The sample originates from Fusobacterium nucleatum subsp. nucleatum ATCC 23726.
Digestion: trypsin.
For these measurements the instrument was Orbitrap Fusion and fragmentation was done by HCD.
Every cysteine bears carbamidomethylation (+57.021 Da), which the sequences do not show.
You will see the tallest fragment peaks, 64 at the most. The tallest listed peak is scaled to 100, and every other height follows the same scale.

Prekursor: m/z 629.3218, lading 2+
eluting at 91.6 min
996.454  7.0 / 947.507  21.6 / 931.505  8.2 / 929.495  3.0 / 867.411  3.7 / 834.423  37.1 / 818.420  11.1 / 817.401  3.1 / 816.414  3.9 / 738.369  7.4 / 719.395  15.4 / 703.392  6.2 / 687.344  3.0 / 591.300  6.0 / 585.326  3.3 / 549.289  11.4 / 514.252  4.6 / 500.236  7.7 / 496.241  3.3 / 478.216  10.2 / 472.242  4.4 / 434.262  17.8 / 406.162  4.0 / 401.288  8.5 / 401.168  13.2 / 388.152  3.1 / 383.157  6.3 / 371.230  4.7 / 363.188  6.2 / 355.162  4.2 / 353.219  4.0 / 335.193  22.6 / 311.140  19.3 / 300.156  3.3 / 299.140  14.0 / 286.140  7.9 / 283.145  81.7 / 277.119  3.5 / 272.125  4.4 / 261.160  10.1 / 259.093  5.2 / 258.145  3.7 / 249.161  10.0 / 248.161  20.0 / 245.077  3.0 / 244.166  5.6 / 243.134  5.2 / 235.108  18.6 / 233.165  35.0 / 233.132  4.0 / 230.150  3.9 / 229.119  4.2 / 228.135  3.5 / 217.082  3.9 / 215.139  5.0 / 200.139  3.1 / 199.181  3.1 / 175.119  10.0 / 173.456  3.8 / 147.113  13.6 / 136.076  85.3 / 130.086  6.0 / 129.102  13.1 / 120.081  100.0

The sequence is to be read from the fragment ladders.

From precursor m/z 629.3218 and charge 2+, the neutral mass comes to 1256.629 Da.

In the y series, reading runs from the C-terminus and begins at water plus a proton (19.018):
y1 147.113: +128.095 = K
y2 248.161: +101.048 = T
y3 335.193: +87.032 = S
y4 434.262: +99.069 = V
y5 549.289: +115.027 = D
y7 719.395: +170.106 = maybe A + V, or G + L/I; order not shown
y8 834.423: +115.028 = possibly D
y9 947.507: +113.084 = L/I
Last y -> MH+ (whole peptide): 310.13 = maybe F + Y; order not shown

Partial sequence: <310.13>L<115.028><170.106>DVSTK. I and L are not distinguished.

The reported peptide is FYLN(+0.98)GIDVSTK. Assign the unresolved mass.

FY weighs 310.132, for the gap of 310.13.
N(+0.98) weighs 115.027, for the gap of 115.028.
GI weighs 170.106, for the gap of 170.106.
Whole peptide: calculated 1256.629 Da, measured 1256.629.

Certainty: high
Peak assignments: 120.081 = immonium F; 136.076 = immonium Y; 283.145 = a2; 834.423 = y8; 335.193 = y3; 947.507 = y9; 248.161 = y2; 311.140 = b2; 434.262 = y4; 719.395 = y7; 147.113 = y1; 401.168 = internal-N(+0.98)GID; 129.102 = y1-H2O; 549.289 = y5; 286.140 = internal-LN(+0.98)G; 130.086 = y1-NH3; 229.119 = internal-LN(+0.98); 230.150 = y2-H2O; 816.414 = y8-H2O; 817.401 = y8-NH3; 929.495 = y9-H2O